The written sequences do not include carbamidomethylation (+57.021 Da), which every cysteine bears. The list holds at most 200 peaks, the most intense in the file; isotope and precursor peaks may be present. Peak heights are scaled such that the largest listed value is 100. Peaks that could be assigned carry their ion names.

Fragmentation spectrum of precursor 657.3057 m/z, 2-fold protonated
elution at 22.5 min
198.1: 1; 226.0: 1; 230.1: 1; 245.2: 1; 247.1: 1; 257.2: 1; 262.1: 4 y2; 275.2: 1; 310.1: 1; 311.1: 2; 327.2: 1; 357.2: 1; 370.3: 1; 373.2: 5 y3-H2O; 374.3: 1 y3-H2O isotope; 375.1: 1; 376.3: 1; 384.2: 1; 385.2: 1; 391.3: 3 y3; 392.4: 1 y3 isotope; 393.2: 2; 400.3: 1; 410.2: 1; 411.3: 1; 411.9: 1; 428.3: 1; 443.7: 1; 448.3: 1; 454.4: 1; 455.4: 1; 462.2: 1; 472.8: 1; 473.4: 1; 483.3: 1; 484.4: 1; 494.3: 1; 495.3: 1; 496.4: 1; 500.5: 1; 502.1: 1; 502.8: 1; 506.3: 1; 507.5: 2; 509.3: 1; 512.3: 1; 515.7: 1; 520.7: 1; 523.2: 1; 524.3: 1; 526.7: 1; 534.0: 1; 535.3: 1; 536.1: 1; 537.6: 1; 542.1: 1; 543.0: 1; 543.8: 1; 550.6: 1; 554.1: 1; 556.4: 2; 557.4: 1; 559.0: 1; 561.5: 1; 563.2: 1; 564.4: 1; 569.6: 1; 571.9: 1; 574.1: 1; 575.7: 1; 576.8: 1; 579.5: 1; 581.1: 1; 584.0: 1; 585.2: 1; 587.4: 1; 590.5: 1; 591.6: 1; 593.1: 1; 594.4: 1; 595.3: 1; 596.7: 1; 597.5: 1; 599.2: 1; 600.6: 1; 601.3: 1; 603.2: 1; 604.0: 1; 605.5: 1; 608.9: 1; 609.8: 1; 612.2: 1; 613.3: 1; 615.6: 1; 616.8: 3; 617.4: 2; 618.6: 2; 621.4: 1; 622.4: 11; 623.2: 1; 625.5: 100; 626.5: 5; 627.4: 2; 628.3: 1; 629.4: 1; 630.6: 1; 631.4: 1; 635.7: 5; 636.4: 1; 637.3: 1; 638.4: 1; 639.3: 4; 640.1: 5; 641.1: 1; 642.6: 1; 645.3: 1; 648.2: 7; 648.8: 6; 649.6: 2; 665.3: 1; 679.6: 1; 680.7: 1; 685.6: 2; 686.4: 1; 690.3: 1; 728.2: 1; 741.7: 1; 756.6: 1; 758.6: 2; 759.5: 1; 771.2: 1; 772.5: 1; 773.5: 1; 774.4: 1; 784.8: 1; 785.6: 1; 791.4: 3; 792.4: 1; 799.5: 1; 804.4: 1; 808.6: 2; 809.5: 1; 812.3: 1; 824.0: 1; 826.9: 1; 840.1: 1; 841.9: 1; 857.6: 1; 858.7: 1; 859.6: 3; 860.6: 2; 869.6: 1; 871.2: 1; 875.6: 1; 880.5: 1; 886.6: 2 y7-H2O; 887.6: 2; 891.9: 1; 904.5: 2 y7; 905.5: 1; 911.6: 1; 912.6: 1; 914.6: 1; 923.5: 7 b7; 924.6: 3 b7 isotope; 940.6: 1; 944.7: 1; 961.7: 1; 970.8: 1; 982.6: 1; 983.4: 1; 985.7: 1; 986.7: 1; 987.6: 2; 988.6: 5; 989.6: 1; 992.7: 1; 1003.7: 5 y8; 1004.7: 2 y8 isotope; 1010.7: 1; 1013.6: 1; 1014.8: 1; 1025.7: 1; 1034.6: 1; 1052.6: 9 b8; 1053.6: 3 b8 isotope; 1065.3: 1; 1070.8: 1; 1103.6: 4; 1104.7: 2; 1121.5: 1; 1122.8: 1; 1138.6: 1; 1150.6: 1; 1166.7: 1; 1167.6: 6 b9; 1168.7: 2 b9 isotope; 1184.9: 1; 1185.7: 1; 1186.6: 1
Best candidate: YM[+15.9949]VIREDEDK - 99%
Modifications: oxidation on M2 | Formula: C55H88N14O21S | Calculated mass: 1312.5969 Da | Precursor mass error: -0.1 ppm | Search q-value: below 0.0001 | Source protein: Small ribosomal subunit protein bS6 (rpsF, A6QE47) | Protein positions: 89-98 | Taxon: Staphylococcus aureus | Neutral mass: 1312.597 Da | Order not shown by the fragments: Y1-M2, I4-D7

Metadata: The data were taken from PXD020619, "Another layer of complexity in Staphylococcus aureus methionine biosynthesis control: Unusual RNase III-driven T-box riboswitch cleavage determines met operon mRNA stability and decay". Sample: Staphylococcus aureus subsp. aureus str. Newman. Experimental condition: strain: Newman; material: cells; medium: chemically defined medium without methionine; treatment: methionine addition after methionine deprivation; dose: 10 mM methionine; time: 240 min after methionine addition; method: Orbitrap Elite, label-free. The proteins had been digested by trypsin. Ions fragmented via CID. Fragment m/z values are accurate only to about 0.5.